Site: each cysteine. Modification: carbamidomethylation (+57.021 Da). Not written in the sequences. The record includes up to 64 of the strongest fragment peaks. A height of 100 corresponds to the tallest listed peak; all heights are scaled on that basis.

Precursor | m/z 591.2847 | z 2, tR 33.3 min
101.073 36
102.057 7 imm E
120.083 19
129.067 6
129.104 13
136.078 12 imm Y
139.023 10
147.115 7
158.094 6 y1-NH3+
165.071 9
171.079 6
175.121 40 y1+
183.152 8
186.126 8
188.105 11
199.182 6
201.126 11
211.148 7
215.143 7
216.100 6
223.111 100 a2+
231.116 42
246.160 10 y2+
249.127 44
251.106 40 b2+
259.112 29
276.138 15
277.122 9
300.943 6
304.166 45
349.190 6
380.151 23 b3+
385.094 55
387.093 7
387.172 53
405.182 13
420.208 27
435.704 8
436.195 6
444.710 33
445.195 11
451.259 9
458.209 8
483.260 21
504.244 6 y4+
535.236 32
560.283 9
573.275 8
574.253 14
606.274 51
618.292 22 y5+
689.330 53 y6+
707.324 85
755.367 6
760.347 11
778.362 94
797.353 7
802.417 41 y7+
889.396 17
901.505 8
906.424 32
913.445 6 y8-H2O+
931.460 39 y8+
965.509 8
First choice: SYELANEEAR, probability 99%
Formula: C49H76N14O20
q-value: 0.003
Protein: Aldehyde-alcohol dehydrogenase (adhE, A0AAW9JXB7)
Residues: 698-707
Specificity: one end was not made by the enzyme
Order not fixed by the main ion series: S1-Y2

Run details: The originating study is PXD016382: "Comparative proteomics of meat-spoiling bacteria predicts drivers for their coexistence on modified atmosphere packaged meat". The sample: material: bacterial cells; medium: meat simulation medium; time: exponential growth phase. The digest was prepared with trypsin. Fragmentation was carried out by HCD, with Q Exactive HF-X as the instrument.